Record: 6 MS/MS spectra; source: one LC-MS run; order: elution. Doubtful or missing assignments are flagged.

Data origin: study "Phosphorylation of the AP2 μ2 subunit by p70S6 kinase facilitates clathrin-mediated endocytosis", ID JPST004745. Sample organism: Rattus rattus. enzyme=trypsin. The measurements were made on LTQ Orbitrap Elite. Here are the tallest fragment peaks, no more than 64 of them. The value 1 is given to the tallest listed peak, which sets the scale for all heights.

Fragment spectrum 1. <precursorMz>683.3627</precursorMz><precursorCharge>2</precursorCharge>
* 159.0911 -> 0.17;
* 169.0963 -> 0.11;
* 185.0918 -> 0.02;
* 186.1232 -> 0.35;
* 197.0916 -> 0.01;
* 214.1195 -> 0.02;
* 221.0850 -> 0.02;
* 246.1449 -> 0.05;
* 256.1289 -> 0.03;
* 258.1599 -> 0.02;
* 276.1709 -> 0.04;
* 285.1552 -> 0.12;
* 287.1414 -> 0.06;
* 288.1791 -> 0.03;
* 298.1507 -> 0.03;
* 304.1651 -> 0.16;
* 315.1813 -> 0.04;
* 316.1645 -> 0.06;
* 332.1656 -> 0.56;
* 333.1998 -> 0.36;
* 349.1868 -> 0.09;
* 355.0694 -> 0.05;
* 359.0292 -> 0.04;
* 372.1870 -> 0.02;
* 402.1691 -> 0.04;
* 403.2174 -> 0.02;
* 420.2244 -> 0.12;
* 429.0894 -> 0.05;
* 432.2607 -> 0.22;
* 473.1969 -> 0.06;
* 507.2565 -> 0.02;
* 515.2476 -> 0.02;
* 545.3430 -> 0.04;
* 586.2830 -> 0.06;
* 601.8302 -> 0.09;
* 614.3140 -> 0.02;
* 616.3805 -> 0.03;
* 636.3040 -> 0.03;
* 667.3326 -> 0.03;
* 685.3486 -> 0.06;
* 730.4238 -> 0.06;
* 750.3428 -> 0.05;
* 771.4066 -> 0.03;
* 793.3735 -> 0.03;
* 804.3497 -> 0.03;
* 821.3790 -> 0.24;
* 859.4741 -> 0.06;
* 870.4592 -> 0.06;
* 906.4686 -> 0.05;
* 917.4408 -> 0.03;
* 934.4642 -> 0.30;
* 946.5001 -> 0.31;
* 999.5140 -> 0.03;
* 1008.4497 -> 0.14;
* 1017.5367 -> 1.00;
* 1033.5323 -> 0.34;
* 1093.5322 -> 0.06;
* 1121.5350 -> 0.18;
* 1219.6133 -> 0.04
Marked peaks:
| m/z | ion |
|---|---|
| 432.2607 | y3 +VWK |
| 545.3430 | y4 +I |
| 616.3805 | y5 +A |
| 730.4238 | y6 +N |
| 859.4741 | y7 +E |
| 946.5001 | y8 +S |
| 1017.5367 | y9 +A |
| 601.8302 | y10++ +K(+57.02) |
| 349.1868 | b2 +YK(+57.02) |
| 420.2244 | b3 +A |
| 507.2565 | b4 +S |
| 636.3040 | b5 +E |
| 750.3428 | b6 +N |
| 821.3790 | b7 +A |
| 934.4642 | b8 +I |
| 1033.5323 | b9 +V |
| 1219.6133 | b10 +W |
| 315.1813 | y2-H2O |
| 316.1645 | y2-NH3 |
| 804.3497 | b7-NH3 |
| 917.4408 | b8-NH3 |
| 906.4686 | a8 |
| 159.0911 | imm(W) |
Top candidate: YK(+57.02)ASENAIVWK
Match confidence: 75%

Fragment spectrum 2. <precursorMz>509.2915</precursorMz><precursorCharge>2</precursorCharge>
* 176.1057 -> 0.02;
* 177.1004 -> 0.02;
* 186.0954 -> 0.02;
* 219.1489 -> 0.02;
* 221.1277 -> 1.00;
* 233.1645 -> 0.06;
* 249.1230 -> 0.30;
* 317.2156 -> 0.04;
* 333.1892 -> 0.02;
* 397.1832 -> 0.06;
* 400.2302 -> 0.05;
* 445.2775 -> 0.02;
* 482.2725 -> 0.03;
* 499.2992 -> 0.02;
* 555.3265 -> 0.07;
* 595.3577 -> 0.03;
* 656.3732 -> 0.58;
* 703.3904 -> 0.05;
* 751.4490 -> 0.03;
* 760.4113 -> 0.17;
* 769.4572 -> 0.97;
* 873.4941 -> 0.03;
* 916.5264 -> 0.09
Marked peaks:
| m/z | ion |
|---|---|
| 317.2156 | y3 +GIK |
| 445.2775 | y4 +Q |
| 656.3732 | y6 +T(-18.01)Q |
| 769.4572 | y7 +I |
| 916.5264 | y8 +F |
| 249.1230 | b2 +TF |
| 751.4490 | y7-H2O |
| 221.1277 | a2 |
| 397.1832 | int(T(-18.01)QQG) |
Top candidate: TFIT(-18.01)QQGIK
Match confidence: 80%

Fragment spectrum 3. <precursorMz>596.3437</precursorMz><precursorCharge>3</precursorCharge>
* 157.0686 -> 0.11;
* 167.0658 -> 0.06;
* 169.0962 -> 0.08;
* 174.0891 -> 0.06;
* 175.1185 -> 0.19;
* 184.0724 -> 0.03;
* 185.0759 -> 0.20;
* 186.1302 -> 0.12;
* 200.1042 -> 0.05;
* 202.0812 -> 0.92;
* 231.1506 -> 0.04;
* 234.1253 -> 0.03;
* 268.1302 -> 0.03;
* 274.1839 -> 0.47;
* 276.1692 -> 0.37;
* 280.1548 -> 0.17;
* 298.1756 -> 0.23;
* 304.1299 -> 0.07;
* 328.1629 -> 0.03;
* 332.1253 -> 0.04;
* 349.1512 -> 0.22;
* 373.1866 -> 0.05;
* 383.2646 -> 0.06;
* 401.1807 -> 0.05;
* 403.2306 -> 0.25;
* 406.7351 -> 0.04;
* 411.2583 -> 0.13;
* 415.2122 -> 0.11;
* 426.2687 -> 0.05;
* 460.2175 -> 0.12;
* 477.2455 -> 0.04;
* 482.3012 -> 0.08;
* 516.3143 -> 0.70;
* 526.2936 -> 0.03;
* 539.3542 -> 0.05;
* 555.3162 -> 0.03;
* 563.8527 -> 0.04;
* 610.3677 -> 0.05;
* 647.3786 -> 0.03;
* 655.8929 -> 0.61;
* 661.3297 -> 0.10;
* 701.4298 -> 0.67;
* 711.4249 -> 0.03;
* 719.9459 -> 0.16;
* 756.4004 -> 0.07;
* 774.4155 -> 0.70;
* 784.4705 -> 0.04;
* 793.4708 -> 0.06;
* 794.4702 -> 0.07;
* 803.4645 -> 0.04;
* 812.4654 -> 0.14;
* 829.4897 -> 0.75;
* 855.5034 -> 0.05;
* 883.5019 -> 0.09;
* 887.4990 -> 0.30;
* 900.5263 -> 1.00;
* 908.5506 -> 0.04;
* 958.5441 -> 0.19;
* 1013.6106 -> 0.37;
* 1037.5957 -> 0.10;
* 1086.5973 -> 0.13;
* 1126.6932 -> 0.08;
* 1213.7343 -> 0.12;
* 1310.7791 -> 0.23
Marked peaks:
| m/z | ion |
|---|---|
| 175.1185 | y1 +R |
| 274.1839 | y2 +V |
| 403.2306 | y3 +E |
| 516.3143 | y4 +I |
| 701.4298 | y5 +K(+57.02) |
| 829.4897 | y6 +Q |
| 900.5263 | y7 +A |
| 1013.6106 | y8 +L |
| 1126.6932 | y9 +L |
| 563.8527 | y9++ |
| 1213.7343 | y10 +S |
| 1310.7791 | y11 +P |
| 655.8929 | y11++ |
| 719.9459 | y12++ +K |
| 793.4708 | y13++ +F |
| 202.0812 | b2 +SN |
| 349.1512 | b3 +F |
| 477.2455 | b4 +K |
| 661.3297 | b6 +PS |
| 774.4155 | b7 +L |
| 887.4990 | b8 +L |
| 958.5441 | b9 +A |
| 1086.5973 | b10 +Q |
| 812.4654 | y6-NH3 |
| 406.7351 | y6-NH3++ |
| 883.5019 | y7-NH3 |
| 647.3786 | y11-NH3++ |
| 711.4249 | y12-NH3++ |
| 784.4705 | y13-H2O++ |
| 184.0724 | b2-H2O |
| 332.1253 | b3-NH3 |
| 460.2175 | b4-NH3 |
| 756.4004 | b7-H2O |
| 174.0891 | a2 |
| 200.1042 | int(AQ) |
| 276.1692 | int(FK) |
| 298.1756 | int(PSL) |
| 411.2583 | int(PSLL) |
| 426.2687 | int(KPSL) |
| 482.3012 | int(PSLLA) |
Top candidate: SNFKPSLLAQK(+57.02)IEVR
Match confidence: 90%
PTMs: carbamidomethylation on K11 | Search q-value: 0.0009

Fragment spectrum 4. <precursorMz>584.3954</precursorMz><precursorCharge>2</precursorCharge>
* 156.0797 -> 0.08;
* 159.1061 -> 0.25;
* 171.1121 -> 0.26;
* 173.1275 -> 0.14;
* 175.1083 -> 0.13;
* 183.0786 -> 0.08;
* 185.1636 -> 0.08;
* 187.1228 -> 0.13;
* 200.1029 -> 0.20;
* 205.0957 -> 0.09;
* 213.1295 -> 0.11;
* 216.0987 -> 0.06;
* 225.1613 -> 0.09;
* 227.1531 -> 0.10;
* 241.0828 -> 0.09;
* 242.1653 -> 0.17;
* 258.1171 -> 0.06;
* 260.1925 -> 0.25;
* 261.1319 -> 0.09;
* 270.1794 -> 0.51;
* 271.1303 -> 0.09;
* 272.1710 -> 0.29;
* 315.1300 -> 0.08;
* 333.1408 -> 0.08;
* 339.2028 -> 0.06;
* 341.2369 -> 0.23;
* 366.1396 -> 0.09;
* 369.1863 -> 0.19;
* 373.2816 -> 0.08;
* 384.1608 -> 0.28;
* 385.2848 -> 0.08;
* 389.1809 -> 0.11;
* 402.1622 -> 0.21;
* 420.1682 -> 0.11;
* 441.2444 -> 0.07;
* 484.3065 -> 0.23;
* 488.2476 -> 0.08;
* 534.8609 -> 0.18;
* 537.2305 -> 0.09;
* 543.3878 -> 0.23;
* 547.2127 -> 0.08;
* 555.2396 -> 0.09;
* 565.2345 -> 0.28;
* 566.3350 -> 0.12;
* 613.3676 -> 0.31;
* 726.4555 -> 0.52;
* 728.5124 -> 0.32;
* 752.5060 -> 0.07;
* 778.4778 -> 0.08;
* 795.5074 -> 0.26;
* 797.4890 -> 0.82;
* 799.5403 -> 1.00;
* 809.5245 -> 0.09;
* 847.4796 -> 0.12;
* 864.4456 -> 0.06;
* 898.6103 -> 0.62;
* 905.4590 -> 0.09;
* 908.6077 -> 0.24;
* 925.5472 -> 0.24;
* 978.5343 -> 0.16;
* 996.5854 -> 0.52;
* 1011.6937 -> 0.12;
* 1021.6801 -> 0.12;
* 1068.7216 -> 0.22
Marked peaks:
| m/z | ion |
|---|---|
| 373.2816 | y3 +LLK |
| 543.3878 | y5 +GL |
| 799.5403 | y7 +AK(+57.02) |
| 898.6103 | y8 +V |
| 1011.6937 | y9 +L |
| 1068.7216 | y10 +G |
| 534.8609 | y10++ |
| 270.1794 | b3 +VGL |
| 795.5074 | b8 |
| 1021.6801 | b10 +LL |
| 778.4778 | b8-NH3 |
Top candidate: VGLVAK(+57.02)GLLLK
Match confidence: 75%

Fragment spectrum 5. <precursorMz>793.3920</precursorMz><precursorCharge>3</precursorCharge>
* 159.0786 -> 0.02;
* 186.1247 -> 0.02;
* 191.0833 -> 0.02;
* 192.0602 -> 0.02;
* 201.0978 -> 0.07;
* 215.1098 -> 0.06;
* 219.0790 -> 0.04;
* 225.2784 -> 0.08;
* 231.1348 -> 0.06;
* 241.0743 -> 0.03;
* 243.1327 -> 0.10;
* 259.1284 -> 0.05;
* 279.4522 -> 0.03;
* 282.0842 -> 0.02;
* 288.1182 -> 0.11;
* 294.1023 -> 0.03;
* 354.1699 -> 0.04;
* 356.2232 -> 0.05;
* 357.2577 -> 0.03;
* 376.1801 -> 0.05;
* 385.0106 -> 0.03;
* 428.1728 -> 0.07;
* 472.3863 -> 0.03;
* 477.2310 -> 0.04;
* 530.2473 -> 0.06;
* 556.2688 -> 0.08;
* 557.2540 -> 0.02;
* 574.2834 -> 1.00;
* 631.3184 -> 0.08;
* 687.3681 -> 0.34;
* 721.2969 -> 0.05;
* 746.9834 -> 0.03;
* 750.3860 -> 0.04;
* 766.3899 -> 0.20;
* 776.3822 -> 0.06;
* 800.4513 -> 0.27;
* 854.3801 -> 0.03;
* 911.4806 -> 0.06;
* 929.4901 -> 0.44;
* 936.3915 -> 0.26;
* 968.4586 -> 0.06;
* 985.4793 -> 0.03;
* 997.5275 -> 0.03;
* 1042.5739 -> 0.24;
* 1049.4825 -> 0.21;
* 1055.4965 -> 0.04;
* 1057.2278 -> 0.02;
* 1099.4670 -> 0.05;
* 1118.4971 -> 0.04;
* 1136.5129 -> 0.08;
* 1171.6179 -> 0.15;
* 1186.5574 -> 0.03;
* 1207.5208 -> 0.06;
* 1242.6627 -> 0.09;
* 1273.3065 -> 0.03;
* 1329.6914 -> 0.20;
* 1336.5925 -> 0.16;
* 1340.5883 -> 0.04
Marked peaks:
| m/z | ion |
|---|---|
| 376.1801 | y3 +NDK |
| 477.2310 | y4 +T |
| 574.2834 | y5 +P |
| 687.3681 | y6 +L |
| 800.4513 | y7 +L |
| 929.4901 | y8 +E |
| 1042.5739 | y9 +I |
| 1171.6179 | y10 +E |
| 1242.6627 | y11 +A |
| 1329.6914 | y12 +S |
| 219.0790 | b2 +M(+15.99)A |
| 721.2969 | b6 |
| 936.3915 | b8 +SQ |
| 1049.4825 | b9 +I |
| 1136.5129 | b10 +S |
| 1207.5208 | b11 +A |
| 1336.5925 | b12 +E |
| 556.2688 | y5-H2O |
| 557.2540 | y5-NH3 |
| 911.4806 | y8-H2O |
| 288.1182 | b5-NH3++ |
| 985.4793 | b9-CH4SO |
| 1118.4971 | b10-H2O |
| 191.0833 | a2 |
| 243.1327 | int(EI) |
Top candidate: M(+15.99)AGMK(+57.02)ESQISAEIELLPTNDK
Match confidence: 45%
Competing matches: M(+15.99)AGM(+57.02)KESQISAEIELLPTNDK (confidence 15%); M(+15.99)AGMKE(+57.02)SQISAEIELLPTNDK (confidence 10%)
The site of the modification is ambiguous.

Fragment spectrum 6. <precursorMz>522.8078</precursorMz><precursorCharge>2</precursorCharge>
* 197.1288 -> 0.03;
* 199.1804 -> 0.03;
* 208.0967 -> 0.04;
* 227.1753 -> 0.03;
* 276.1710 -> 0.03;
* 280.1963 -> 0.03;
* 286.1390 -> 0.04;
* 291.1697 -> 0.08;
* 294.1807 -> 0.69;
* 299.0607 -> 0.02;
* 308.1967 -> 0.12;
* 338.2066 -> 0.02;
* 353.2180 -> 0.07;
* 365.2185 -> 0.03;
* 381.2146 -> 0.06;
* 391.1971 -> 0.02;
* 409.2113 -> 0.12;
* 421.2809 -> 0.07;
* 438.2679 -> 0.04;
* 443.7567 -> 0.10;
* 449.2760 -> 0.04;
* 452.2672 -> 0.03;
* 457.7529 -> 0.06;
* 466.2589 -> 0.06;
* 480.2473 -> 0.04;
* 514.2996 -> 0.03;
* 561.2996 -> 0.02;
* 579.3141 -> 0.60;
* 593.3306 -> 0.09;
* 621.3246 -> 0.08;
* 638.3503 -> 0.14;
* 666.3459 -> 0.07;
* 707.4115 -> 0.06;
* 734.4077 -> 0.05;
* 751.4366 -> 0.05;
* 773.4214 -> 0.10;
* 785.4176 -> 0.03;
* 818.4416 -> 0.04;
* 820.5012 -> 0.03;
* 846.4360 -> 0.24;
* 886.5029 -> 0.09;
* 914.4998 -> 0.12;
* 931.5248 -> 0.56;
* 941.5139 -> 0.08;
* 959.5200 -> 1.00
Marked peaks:
| m/z | ion |
|---|---|
| 294.1807 | y2 +FK |
| 409.2113 | y3 +D |
| 579.3141 | y5 +GI |
| 707.4115 | y6 +K |
| 820.5012 | y7 +L |
| 931.5248 | y8 +E(-18.01) |
| 466.2589 | y8++ |
| 338.2066 | b3 +IE(-18.01)L |
| 751.4366 | b7 |
| 276.1710 | y2-H2O |
| 391.1971 | y3-H2O |
| 561.2996 | y5-H2O |
| 914.4998 | y8-NH3 |
| 457.7529 | y8-NH3++ |
| 449.2760 | b4-NH3 |
| 734.4077 | b7-NH3 |
| 197.1288 | a2 |
| 514.2996 | parent-NH3++ |
| 286.1390 | int(GID) |
| 353.2180 | int(E(-18.01)LK) |
Top candidate: IE(-18.01)LKGIDFK
Match confidence: 90%
PTMs: dehydration on E2 | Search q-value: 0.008